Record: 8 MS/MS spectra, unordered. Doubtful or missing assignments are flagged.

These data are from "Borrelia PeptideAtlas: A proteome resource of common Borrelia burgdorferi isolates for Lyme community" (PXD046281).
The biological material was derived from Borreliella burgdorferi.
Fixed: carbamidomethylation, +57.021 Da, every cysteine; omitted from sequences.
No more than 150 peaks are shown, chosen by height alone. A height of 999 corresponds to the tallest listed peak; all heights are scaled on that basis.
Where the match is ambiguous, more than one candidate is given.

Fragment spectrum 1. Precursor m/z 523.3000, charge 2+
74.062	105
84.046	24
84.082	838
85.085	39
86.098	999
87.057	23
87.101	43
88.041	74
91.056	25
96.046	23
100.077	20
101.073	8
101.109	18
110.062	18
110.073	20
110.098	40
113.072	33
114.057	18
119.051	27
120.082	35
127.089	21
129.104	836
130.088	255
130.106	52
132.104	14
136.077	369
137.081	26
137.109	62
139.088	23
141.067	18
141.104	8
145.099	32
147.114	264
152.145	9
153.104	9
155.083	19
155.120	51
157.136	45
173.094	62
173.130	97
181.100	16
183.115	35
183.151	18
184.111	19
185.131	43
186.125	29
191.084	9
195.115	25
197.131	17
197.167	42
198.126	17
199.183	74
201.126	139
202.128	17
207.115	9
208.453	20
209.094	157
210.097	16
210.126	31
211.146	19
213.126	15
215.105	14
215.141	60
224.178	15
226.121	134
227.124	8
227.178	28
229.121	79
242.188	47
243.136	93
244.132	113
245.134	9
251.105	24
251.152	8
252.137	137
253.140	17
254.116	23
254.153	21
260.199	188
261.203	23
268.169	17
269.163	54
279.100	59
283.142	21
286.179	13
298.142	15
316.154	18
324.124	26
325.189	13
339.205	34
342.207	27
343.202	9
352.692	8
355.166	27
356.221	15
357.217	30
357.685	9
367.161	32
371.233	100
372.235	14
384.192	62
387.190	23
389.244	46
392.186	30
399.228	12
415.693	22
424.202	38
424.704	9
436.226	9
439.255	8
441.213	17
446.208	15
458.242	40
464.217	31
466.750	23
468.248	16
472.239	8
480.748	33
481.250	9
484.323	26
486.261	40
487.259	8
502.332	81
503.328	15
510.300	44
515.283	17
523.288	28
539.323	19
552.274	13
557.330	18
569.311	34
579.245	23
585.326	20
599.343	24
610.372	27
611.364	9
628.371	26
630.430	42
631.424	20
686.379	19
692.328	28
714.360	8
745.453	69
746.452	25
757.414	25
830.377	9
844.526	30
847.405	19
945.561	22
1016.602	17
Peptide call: HYN(+0.98)KNKLK - confident, 98%
Precursor error: +13.2 ppm
Fragment annotation: K-NH3 immonium (84.082), K-NH3 immonium isotope (85.085), L/I immonium (86.098), N immonium (87.057), L/I immonium isotope (87.101), K immonium (101.109), H immonium (110.073), y1-H2O (129.104), y1-NH3 (130.088), y1-H2O isotope (130.106), Y immonium (136.077), Y immonium isotope (137.081), y1 (147.114), y2-H2O (242.188), y2 (260.199), y2 isotope (261.203), y4-H2O (484.323), int. N(+0.98)KNK (486.261), int. N(+0.98)KNK isotope (487.259), y4 (502.332), y4 isotope (503.328), precursor++ (523.288), y5 (630.430), y5 isotope (631.424), y6 (745.453), y6 isotope (746.452)

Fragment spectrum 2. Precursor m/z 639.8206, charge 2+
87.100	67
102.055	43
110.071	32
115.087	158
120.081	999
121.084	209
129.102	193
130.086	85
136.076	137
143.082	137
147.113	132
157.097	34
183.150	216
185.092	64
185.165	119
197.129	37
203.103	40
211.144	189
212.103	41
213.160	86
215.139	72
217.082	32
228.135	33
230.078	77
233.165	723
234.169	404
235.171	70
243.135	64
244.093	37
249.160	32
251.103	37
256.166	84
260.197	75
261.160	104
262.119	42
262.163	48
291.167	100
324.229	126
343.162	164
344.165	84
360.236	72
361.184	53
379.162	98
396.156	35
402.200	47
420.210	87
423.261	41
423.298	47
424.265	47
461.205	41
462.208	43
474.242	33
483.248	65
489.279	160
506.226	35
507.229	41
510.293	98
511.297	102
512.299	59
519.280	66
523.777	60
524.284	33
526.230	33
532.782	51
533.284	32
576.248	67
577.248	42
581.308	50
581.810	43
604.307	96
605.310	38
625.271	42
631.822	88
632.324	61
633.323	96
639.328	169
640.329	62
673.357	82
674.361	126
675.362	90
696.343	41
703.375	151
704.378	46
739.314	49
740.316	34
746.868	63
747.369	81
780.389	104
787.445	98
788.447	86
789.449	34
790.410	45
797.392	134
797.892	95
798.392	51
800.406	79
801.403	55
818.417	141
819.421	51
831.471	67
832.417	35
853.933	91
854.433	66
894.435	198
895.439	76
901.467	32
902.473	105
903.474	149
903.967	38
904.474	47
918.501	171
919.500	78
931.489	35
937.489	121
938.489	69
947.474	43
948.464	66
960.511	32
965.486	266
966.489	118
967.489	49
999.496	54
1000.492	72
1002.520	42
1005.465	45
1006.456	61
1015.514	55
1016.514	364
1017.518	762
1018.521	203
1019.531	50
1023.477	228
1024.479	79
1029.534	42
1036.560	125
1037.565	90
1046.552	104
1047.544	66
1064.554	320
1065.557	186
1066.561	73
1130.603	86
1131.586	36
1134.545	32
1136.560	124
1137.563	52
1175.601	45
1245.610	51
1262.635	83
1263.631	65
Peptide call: (+42.01)-VIENFNVESGK at M+1 - probable, 90%
Fragment annotation: E immonium (102.055), F immonium (120.081), F immonium isotope (121.084), y1-H2O (129.102), y1-NH3 (130.086), y1 (147.113), y3 (291.167), int. NVE (343.162), int. NVE isotope (344.165), int. FNV (361.184), y4-H2O (402.200), y4 (420.210), y5 (519.280), y6 (633.323), precursor++ (639.328), y7 (780.389), y8 (894.435), y8 isotope (895.439), y9-H2O (1005.465), y9-NH3 (1006.456), y9 (1023.477), y9 isotope (1024.479), y10 (1136.560), y10 isotope (1137.563)

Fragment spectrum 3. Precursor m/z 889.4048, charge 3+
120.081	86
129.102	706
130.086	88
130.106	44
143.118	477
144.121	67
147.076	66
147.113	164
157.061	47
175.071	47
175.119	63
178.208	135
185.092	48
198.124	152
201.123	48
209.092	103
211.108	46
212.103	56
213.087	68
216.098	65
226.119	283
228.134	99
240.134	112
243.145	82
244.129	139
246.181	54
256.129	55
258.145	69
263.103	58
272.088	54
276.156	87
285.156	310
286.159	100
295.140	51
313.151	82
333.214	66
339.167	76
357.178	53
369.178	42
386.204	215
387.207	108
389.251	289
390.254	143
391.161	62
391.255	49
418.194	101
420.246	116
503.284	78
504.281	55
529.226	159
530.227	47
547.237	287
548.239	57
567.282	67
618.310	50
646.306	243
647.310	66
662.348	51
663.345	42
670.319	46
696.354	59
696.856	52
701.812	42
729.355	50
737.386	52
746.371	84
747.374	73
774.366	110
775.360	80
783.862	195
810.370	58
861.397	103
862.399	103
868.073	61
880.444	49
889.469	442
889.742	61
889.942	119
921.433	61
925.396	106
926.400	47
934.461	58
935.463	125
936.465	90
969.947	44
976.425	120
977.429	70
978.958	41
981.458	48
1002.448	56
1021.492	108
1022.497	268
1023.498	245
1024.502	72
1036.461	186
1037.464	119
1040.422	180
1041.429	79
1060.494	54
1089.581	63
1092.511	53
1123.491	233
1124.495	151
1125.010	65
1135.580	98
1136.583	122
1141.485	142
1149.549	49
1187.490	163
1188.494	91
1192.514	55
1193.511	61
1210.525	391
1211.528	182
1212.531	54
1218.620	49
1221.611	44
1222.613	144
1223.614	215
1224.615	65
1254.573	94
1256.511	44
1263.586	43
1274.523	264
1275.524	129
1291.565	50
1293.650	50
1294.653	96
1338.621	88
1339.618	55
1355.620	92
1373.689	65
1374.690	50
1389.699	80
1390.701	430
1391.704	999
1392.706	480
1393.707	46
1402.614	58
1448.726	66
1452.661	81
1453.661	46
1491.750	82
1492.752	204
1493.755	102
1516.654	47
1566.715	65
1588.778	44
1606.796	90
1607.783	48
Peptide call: SSDKEVQFDLNKSFDDNEM(+15.99)SSVK at M+1 - confident, 99%
Fragment annotation: F immonium (120.081), y1-H2O (129.102), y1-NH3 (130.086), y1-H2O isotope (130.106), a2 (147.076), y1 (147.113), b2-H2O (157.061), b2 (175.071), y2 (246.181), b3-H2O (272.088), y3 (333.214), int. EVQ-H2O (339.167), int. EVQ (357.178), int. QFD (391.161), b4 (418.194), y4 (420.246), y5-CH4SO (503.284), y5-CH4SO isotope (504.281), b5-H2O (529.226), b5-H2O isotope (530.227), b5 (547.237), b5 isotope (548.239), y5 (567.282), a6 (618.310), b6 (646.306), b6 isotope (647.310), y12++ (701.812), a7 (746.371), a7 isotope (747.374), b7 (774.366), b7 isotope (775.360), y7 (810.370), y8-CH4SO (861.397), b15-NH3++ (862.399), b8 (921.433), y8 (925.396), y8 isotope (926.400), y9-CH4SO (976.425), y9-CH4SO isotope (977.429), b9 (1036.461), b9 isotope (1037.464), y9 (1040.422), y9 isotope (1041.429), b19++ (1123.491), b10 (1149.549), y10 (1187.490), y10 isotope (1188.494), b21++ (1210.525), y11-H2O (1256.511), b11 (1263.586), y11 (1274.523), y11 isotope (1275.524), y12-CH4SO (1338.621), y12-CH4SO isotope (1339.618), y12 (1402.614), y13-CH4SO (1452.661), y13-CH4SO isotope (1453.661), y13 (1516.654)

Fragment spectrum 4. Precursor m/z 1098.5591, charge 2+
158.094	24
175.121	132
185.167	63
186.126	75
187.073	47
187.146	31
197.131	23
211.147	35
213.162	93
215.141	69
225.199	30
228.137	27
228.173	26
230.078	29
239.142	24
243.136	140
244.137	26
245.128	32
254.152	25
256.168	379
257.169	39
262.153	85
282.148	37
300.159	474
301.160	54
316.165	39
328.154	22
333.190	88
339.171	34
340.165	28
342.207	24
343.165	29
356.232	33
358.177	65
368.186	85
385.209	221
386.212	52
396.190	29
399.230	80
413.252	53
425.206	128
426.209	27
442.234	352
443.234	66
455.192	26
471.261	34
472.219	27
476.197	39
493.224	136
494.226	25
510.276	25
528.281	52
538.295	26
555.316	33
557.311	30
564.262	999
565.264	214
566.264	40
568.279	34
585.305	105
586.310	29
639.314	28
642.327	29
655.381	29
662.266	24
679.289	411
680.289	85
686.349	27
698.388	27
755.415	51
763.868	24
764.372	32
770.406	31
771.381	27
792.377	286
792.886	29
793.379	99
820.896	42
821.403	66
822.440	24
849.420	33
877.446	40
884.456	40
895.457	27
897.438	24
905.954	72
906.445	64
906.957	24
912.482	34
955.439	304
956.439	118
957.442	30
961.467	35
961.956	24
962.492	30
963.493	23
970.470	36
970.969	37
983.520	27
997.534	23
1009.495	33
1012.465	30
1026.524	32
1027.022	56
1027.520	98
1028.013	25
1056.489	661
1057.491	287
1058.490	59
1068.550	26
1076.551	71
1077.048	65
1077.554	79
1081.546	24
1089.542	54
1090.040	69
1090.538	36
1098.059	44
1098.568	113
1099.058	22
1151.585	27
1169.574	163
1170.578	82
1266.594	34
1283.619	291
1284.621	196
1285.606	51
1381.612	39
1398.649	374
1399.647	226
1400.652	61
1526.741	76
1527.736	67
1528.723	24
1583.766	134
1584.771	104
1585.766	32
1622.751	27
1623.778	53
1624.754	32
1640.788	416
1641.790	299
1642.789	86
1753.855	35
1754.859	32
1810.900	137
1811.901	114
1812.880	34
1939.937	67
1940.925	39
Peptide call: (+42.01)-VLEGLGGKDNITYIDACASR at M+2 - confident, 99%
Fragment annotation: y1-NH3 (158.094), y1 (175.121), int. GK (186.126), int. EG (187.073), int. IT-CO (187.146), int. IT-H2O (197.131), int. IT (215.141), int. NI (228.137), int. DN (230.078), int. LE (243.136), int. LE isotope (244.137), y2-NH3 (245.128), y2 (262.153), int. LEG-H2O (282.148), int. LEG (300.159), int. LEG isotope (301.160), y3-NH3 (316.165), y3 (333.190), int. DNI (343.165), int. LGGK (356.232), int. KDN (358.177), int. KDNI (471.261), y4-NH3 (476.197), y4 (493.224), y4 isotope (494.226), y5 (564.262), y5 isotope (565.264), y5 2nd isotope (566.264), y6-NH3 (662.266), y6 (679.289), y6 isotope (680.289), y13++ (763.868), y13++ isotope (764.372), y7 (792.377), y7 isotope (793.379), y15++ (820.896), y15++ isotope (821.403), y16++ (877.446), y17-NH3++ (897.438), y17++ (905.954), y17++ isotope (906.445), y17++ 2nd isotope (906.957), y8 (955.439), y8 isotope (956.439), y8 2nd isotope (957.442), y18-H2O++ (961.467), y18-NH3++ (961.956), y18++ (970.470), y18++ isotope (970.969), y19++ (1027.022), y19++ isotope (1027.520), y19++ 2nd isotope (1028.013), y9 (1056.489), y9 isotope (1057.491), y9 2nd isotope (1058.490), y10 (1169.574), y10 isotope (1170.578), y11-NH3 (1266.594), y11 (1283.619), y11 isotope (1284.621), y11 2nd isotope (1285.606), y12-NH3 (1381.612), y12 (1398.649), y12 isotope (1399.647), y12 2nd isotope (1400.652), y13 (1526.741), y13 isotope (1527.736), y13 2nd isotope (1528.723), y14 (1583.766), y14 isotope (1584.771), y14 2nd isotope (1585.766), y15 (1640.788), y15 isotope (1641.790), y15 2nd isotope (1642.789), y16 (1753.855), y16 isotope (1754.859), y17 (1810.900), y17 isotope (1811.901), y17 2nd isotope (1812.880), y18 (1939.937), y18 isotope (1940.925)

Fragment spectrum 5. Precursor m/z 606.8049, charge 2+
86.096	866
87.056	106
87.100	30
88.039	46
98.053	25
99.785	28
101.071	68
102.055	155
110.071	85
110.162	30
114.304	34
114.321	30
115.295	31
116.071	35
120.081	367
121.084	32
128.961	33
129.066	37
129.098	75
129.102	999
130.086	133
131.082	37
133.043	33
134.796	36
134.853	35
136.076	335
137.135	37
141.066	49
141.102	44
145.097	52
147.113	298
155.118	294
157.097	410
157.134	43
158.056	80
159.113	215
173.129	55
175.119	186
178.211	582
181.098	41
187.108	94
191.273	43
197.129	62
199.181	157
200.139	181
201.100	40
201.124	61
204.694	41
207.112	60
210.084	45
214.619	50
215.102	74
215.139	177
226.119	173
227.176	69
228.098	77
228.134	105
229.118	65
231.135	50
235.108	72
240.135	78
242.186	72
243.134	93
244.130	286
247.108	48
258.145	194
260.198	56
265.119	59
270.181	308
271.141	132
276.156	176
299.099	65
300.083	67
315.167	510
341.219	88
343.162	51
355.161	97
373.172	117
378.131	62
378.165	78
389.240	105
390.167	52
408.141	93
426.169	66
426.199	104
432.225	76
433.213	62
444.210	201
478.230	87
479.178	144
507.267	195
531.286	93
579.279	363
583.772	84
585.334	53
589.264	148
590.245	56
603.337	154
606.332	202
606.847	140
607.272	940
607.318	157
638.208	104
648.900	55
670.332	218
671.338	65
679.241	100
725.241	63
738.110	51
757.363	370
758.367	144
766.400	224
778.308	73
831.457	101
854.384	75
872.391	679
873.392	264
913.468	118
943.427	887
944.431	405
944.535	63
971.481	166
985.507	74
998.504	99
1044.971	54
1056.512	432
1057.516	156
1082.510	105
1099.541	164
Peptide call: (+42.01)-IIADSYGGFAR at M+1 - probable, 90%
Fragment annotation: L/I immonium (86.096), L/I immonium isotope (87.100), D immonium (88.039), F immonium (120.081), F immonium isotope (121.084), Y immonium (136.076), y1 (175.119), y5 (507.267), y6 (670.332), y6 isotope (671.338), y7 (757.363), y7 isotope (758.367), y8-H2O (854.384), y8 (872.391), y8 isotope (873.392), y9 (943.427), y9 isotope (944.431), y10 (1056.512), y10 isotope (1057.516)

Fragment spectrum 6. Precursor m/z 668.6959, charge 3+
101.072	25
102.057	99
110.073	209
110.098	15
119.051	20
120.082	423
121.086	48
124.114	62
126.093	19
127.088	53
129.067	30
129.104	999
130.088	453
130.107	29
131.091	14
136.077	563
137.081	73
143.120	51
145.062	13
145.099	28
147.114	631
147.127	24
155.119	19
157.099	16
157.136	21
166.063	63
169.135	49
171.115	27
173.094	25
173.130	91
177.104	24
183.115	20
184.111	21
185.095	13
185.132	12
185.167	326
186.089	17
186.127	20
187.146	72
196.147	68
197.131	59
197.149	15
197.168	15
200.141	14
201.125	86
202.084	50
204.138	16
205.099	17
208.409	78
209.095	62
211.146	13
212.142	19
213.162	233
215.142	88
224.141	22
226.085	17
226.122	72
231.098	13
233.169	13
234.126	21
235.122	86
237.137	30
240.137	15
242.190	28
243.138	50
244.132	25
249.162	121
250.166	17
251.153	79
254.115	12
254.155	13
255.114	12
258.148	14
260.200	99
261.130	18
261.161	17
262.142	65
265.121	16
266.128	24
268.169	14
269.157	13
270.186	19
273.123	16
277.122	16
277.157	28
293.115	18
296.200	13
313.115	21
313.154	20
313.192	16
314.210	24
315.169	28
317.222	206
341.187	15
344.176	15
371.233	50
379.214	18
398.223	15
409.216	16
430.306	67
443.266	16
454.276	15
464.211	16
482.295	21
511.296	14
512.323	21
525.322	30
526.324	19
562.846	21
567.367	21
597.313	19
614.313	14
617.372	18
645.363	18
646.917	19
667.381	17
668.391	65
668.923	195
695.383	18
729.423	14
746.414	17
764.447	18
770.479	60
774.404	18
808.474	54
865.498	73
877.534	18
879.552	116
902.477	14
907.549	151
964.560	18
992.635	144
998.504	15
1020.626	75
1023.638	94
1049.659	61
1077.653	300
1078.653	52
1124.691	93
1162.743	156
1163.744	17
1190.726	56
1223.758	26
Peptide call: no reliable match

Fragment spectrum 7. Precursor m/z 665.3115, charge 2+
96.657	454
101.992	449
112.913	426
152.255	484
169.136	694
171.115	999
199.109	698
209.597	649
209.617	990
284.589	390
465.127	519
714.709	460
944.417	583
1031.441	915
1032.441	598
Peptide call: unknown

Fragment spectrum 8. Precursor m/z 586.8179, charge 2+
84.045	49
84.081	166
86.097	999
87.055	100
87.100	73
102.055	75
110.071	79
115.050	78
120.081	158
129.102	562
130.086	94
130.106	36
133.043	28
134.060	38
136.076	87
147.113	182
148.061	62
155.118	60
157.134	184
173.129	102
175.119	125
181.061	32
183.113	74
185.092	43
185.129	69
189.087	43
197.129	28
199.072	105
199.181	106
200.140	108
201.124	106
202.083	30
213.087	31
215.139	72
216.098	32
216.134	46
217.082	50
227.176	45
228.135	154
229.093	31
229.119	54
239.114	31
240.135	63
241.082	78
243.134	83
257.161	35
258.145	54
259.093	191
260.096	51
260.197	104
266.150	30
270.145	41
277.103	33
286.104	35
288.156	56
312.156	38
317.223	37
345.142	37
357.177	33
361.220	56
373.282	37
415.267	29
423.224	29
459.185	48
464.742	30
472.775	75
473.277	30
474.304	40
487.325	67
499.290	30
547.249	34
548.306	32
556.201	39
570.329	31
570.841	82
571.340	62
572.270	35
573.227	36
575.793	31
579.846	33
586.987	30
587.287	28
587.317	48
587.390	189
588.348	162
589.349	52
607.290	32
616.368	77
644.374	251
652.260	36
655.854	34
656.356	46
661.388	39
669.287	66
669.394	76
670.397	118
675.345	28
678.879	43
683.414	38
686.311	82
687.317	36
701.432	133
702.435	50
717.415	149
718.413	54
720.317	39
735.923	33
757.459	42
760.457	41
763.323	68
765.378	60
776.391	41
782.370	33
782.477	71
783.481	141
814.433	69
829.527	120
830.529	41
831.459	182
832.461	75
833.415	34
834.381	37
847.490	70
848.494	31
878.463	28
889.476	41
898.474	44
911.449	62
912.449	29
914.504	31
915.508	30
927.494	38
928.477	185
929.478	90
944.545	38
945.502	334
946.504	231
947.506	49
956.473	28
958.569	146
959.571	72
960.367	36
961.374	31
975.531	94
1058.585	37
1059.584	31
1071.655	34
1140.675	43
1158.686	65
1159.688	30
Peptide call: (+42.01)-AINNTENIIK at M+1 - probable, 90%
Fragment annotation: E-H2O immonium (84.045), K-NH3 immonium (84.081), L/I immonium (86.097), N immonium (87.055), L/I immonium isotope (87.100), E immonium (102.055), y1-H2O (129.102), y1-NH3 (130.086), y1-H2O isotope (130.106), y1 (147.113), y2 (260.197), int. NTE (345.142), int. ENI (357.177), y3 (373.282), int. NNTE (459.185), y8-NH3++ (464.742), y4 (487.325), y5 (616.368), y6 (717.415), y6 isotope (718.413), y7-NH3 (814.433), y7 (831.459), y7 isotope (832.461), y8-H2O (927.494), y8-NH3 (928.477), y8-NH3 isotope (929.478), y8 (945.502), y8 isotope (946.504), y8 2nd isotope (947.506), y9 (1058.585), y9 isotope (1059.584)